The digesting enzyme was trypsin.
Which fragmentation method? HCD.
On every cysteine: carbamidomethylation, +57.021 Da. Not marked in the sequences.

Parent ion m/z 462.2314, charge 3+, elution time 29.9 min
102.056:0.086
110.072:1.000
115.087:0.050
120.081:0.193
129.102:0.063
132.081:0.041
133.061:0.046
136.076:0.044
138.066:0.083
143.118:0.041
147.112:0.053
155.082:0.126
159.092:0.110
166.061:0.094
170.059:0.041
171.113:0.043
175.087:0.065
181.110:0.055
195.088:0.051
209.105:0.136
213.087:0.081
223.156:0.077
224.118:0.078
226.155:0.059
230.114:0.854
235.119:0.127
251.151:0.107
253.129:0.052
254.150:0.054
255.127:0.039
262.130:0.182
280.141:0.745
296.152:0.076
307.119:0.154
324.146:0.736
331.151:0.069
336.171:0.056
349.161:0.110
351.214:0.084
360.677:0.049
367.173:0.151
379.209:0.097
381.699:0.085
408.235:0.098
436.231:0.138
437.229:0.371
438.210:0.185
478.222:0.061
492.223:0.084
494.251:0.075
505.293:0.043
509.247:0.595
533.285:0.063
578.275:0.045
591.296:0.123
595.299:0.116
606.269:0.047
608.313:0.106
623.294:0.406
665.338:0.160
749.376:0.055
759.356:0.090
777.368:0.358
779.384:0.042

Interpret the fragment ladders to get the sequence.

Taking the precursor at m/z 462.2314 with its charge of 3+, we get a neutral mass of 1383.672 Da.

y series, read from the C-terminus, beginning at water plus a proton (19.018):
y1 133.061: +114.043 = N
y2 230.114: +97.053 = P
y3 367.173: +137.059 = H
y4 438.210: +71.037 = A
y5 509.247: +71.037 = A
y6 608.313: +99.066 = V
y7 665.338: +57.025 = G
Intact peptide (MH+) less the final y ion: 719.34 = a gap, not read here

For the b series, read from the N-terminus and start from a proton (1.007):
b2 324.146: +323.139 = a gap (could be H + W, in either order)
b3 437.229: +113.083 = L/I
b4 494.251: +57.022 = G
b5 623.294: +129.043 = E
b7 777.368: +154.074 = a gap (could be G + P, in either order)

b 623.294 plus y 665.338 differs from the neutral mass plus two protons by 97.05 = P

These steps get as far as [323.139]LGEPGVAAHPN, leaving the gaps open. I and L are not distinguished.

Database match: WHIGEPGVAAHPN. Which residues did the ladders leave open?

323.139: WH, 323.138 by calculation
Whole peptide: calculated 1383.668 Da, measured 1383.672.

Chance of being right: 99%
Peak identities: 133.061 [y1], 230.114 [y2], 367.173 [y3], 438.210 [y4], 509.247 [y5], 255.127 [y5++], 608.313 [y6], 665.338 [y7], 381.699 [y8++], 324.146 [b2], 437.229 [b3], 494.251 [b4], 623.294 [b5], 360.677 [b6++], 777.368 [b7], 213.087 [y2-NH3], 349.161 [y3-H2O], 492.223 [y5-NH3], 759.356 [b7-H2O], 296.152 [a2], 595.299 [a5], 749.376 [a7], 143.118 [int(IG-CO)], 155.082 [int(PG)], 171.113 [int(IG)], 181.110 [int(AH-CO)], 209.105 [int(AH)], 223.156 [int(HI-CO)], 235.119 [int(HP)], 251.151 [int(HI)], 254.150 [int(PGV)], 280.141 [int(AAH)], 379.209 [int(VAAH)], 533.285 [int(PGVAAH)], 102.056 [imm E], 110.072 [imm H], 159.092 [imm W]